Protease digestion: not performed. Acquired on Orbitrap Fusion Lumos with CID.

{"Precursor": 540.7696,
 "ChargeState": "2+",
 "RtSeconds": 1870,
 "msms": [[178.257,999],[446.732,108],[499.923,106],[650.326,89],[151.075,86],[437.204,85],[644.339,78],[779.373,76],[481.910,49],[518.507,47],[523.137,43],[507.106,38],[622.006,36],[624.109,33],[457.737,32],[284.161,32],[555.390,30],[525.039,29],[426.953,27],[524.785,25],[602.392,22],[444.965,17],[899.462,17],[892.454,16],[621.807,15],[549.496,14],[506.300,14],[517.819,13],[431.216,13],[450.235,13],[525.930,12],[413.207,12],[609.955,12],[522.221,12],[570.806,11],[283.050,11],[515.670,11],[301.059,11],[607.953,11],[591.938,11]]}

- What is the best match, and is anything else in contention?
  STLEGRPSAY, very strong, 99%

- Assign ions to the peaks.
  b3-18 (284.161), b4-18 (413.207), b4 (431.216), y4 (437.204), y8^2 (446.732), b9^2 (450.235), b6 (644.339), y6 (650.326), y7 (779.373), y8 (892.454), b9 (899.462)

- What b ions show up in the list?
  b4, b6 and b9.